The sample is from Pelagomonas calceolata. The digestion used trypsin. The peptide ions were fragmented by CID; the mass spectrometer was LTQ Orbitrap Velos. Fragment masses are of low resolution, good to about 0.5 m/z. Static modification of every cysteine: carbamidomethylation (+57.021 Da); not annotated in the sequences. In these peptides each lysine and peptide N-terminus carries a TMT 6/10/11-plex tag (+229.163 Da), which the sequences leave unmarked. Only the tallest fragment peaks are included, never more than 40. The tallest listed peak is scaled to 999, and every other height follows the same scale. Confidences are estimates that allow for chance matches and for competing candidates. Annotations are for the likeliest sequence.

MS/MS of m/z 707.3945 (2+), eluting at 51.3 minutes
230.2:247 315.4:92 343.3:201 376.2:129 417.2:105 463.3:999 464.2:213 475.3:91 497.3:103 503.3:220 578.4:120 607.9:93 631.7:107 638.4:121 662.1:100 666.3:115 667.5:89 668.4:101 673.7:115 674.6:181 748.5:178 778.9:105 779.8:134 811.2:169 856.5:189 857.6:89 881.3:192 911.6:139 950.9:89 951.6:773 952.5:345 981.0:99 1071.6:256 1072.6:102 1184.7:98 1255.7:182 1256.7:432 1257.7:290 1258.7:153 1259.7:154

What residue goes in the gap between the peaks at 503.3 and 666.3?
The match is tyrosine (Y): gap 163.0, residue mass 163.1.

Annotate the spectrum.
315.4 (a_1), 343.3 (b_1), 376.2 (y_1), 463.3 (y_2), 464.2 (y_2 M+1), 475.3 (a_2), 503.3 (b_2), 578.4 (y_3), 638.4 (a_3), 666.3 (b_3), 748.5 (y_5), 911.6 (y_6), 951.6 (b_6), 952.5 (b_6 M+1), 1071.6 (y_7), 1072.6 (y_7 M+1)

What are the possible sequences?
LCYGLDSK [99%]

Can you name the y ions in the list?
y1, y2, y3, y5, y6 and y7.

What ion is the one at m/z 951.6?
Ion b_6 is the peak at m/z 951.6: the first 6 residues (LCYGLD), charge 1+.